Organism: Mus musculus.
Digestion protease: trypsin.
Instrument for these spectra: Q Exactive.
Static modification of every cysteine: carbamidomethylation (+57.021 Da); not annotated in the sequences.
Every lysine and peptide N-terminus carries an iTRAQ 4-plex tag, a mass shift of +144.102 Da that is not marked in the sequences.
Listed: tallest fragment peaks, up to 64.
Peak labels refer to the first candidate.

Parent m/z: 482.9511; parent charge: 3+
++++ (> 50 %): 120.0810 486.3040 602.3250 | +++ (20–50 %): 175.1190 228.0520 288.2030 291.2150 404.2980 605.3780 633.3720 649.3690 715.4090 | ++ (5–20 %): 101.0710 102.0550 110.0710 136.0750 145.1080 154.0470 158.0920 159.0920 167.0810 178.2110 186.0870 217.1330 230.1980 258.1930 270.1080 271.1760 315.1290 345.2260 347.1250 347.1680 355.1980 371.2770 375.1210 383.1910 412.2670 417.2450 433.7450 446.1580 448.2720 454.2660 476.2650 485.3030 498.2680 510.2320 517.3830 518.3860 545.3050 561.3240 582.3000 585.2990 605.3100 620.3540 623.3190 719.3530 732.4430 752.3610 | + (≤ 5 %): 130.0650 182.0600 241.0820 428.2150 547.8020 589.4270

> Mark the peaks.
175.1190 [y1 +R], 288.2030 [y2 +I], 417.2450 [y3 +E], 545.3050 [y4 +Q], 602.3250 [y5 +G], 715.4090 [y6 +L], 258.1930 [b1 +L], 371.2770 [b2 +L], 486.3040 [b3 +D], 633.3720 [b4 +F], 732.4430 [b5 +V], 158.0920 [y1-NH3], 271.1760 [y2-NH3], 585.2990 [y5-NH3], 230.1980 [a1], 605.3780 [a4], 186.0870 [int GQ], 315.1290 [int GQE], 428.2150 [int LGQE], 101.0710 [Imm-Q], 102.0550 [Imm-E], 120.0810 [Imm-F], 145.1080 [intact tag]

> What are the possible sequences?
LLDFVLGQEIR (99%)

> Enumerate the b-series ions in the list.
b1, b2, b3, b4 and b5.

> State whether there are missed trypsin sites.
Zero.